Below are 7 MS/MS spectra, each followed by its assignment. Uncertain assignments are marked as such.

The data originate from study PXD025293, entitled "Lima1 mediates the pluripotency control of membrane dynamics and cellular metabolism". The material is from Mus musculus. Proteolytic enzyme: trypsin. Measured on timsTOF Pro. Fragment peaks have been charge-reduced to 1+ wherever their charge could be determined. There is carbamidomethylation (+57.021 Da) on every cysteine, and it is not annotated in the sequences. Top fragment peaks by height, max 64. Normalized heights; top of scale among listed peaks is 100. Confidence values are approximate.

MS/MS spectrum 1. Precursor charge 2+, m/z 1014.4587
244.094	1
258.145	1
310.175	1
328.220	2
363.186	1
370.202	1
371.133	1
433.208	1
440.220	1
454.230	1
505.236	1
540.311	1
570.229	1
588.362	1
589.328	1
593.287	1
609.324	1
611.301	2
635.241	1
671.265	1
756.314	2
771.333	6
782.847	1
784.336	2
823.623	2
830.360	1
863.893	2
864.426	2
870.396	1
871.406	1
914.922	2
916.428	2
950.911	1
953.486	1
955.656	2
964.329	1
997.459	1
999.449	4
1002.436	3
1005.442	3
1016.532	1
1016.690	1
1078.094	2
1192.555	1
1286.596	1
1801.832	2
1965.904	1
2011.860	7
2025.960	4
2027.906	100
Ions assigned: {"363.19": "y3", "611.30": "y5", "771.33": "y6", "870.40": "y7", "999.45": "y8", "863.89": "y15^2+", "258.15": "y2-H2O", "593.29": "y5-H2O", "440.22": "b5-H2O", "1005.44": "precursor-H2O^2+", "2027.91": "precursor", "871.41": "y7 isotope"}
Proposed peptide: EATVGNDTLQEVCFTSEK
Probability: 90%

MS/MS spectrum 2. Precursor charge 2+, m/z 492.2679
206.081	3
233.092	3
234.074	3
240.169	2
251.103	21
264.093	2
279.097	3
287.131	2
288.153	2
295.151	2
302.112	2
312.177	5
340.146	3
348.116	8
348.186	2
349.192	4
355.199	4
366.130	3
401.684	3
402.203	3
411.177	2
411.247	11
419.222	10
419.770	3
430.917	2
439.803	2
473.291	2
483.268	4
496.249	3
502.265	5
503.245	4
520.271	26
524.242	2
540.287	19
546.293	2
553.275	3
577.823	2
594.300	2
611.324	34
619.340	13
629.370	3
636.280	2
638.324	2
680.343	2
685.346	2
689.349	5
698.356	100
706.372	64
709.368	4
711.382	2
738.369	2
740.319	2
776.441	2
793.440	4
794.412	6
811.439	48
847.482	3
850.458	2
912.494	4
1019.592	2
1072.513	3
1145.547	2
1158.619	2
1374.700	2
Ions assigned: {"312.18": "y2", "411.25": "y3", "540.29": "y4", "611.32": "y5", "698.36": "y6", "811.44": "y7", "912.49": "y8", "295.15": "y2-NH3", "594.30": "y5-NH3", "680.34": "y6-H2O", "794.41": "y7-NH3", "355.20": "b4-H2O"}
Proposed peptide: ATLSAEVHR
Probability: 99%

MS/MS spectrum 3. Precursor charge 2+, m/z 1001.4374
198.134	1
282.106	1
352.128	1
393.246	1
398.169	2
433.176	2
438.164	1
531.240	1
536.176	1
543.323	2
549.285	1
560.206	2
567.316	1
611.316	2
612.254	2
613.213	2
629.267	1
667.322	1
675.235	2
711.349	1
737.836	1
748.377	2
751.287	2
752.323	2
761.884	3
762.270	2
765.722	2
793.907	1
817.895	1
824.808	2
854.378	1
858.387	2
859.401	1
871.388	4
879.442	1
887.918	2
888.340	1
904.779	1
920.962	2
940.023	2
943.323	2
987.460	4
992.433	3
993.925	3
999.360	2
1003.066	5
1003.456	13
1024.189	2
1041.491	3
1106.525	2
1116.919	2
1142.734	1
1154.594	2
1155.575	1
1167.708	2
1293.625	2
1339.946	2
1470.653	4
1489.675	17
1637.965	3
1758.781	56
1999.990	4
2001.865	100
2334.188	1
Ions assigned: {"393.25": "y3", "1758.78": "y16", "675.24": "b6", "762.27": "b7", "871.39": "y16-NH3^2+", "992.43": "precursor-H2O^2+", "2001.87": "precursor"}
Proposed peptide: NEPCSSSSSESDLQTVFK
Probability: 60%
Competing matches: another sequence or form (40%)

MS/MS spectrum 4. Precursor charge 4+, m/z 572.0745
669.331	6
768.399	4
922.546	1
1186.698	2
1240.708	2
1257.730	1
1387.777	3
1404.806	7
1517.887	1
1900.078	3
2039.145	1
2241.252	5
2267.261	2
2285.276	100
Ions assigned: {"1186.70": "y10", "1257.73": "y11", "1404.81": "y12", "1517.89": "y13", "1900.08": "y17", "669.33": "b6", "768.40": "b7", "1240.71": "y11-NH3", "1387.78": "y12-NH3", "2039.15": "y18-NH3", "2285.28": "precursor"}
Proposed peptide: TQRPADVIFATIRELVSRGR
Probability: 90%

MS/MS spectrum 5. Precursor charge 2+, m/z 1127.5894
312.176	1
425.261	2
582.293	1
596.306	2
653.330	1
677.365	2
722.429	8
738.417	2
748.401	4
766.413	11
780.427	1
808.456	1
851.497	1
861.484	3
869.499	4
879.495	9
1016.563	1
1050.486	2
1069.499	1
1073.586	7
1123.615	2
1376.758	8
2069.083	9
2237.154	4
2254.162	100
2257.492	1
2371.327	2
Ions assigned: {"312.18": "y2", "425.26": "y3", "722.43": "y6", "869.50": "y7", "1016.56": "y8", "1073.59": "y9", "2069.08": "y18", "1050.49": "b10-H2O", "2254.16": "precursor"}
Proposed peptide: ANPYSSFSTLLGFFPSIIHR
Probability: 90%

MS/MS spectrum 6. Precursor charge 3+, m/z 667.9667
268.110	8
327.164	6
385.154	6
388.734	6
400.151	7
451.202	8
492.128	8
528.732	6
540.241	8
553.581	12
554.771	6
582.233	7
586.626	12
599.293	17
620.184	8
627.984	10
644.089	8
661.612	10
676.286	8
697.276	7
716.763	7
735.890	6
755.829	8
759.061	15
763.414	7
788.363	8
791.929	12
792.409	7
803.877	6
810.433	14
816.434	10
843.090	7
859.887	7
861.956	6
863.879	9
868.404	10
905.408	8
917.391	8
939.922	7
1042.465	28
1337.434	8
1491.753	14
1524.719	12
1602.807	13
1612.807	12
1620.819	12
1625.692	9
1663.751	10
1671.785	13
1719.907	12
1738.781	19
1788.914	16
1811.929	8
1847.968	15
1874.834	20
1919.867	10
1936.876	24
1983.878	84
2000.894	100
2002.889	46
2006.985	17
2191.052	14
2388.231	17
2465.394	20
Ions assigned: {"905.41": "y7", "1042.47": "y8", "868.40": "y14^2+", "863.88": "b14^2+", "1671.79": "y14-CH4SO", "859.89": "y14-NH3^2+", "582.23": "b5-H2O", "540.24": "b9-H2O^2+"}
Proposed peptide: EHMTTNVFHFTFM(ox)SEK
Probability: 90%

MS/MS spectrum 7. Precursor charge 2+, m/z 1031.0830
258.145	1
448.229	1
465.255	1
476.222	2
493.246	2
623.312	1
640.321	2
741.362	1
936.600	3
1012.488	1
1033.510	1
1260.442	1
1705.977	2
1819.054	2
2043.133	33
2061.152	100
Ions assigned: {"936.60": "y8", "1705.98": "y15", "1819.05": "y16", "493.25": "b4", "640.32": "b5", "741.36": "b6", "1012.49": "b9", "476.22": "b4-NH3", "623.31": "b11-NH3^2+", "465.26": "a4", "2061.15": "precursor"}
Proposed peptide: QNLHFTEAALHLLLTLAR
Probability: 90%